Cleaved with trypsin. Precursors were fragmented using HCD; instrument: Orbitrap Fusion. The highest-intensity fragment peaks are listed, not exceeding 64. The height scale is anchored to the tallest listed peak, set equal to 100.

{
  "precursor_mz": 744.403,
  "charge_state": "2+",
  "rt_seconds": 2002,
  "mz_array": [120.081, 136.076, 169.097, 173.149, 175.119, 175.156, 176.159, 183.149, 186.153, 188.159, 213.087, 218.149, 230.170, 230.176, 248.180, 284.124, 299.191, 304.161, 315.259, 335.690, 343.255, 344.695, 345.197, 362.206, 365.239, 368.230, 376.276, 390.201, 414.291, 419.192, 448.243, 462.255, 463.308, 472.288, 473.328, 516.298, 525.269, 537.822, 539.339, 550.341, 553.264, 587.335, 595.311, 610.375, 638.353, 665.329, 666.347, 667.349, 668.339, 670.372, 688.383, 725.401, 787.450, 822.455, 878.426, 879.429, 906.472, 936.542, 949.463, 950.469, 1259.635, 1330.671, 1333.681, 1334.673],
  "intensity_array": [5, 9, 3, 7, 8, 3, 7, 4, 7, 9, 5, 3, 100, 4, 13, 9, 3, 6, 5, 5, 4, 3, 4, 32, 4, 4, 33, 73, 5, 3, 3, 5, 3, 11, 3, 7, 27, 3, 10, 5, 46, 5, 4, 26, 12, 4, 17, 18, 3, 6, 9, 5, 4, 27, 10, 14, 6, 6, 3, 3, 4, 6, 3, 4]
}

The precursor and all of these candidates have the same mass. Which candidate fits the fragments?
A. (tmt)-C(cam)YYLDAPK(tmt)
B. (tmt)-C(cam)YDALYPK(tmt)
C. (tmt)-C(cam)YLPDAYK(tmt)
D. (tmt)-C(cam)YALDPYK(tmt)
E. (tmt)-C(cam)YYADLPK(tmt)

C fits best.

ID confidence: 99%
Assigned peaks: 376.276 = y1; 539.339 = y2; 610.375 = y3; 725.401 = y4; 822.455 = y5; 390.201 = b1; 553.264 = b2; 666.347 = b3; 878.426 = b5; 949.463 = b6; 362.206 = a1; 525.269 = a2; 638.353 = a3; 213.087 = int PD; 284.124 = int PDA; 136.076 = immonium Y; 230.170 = whole tag; 950.469 = b6 isotope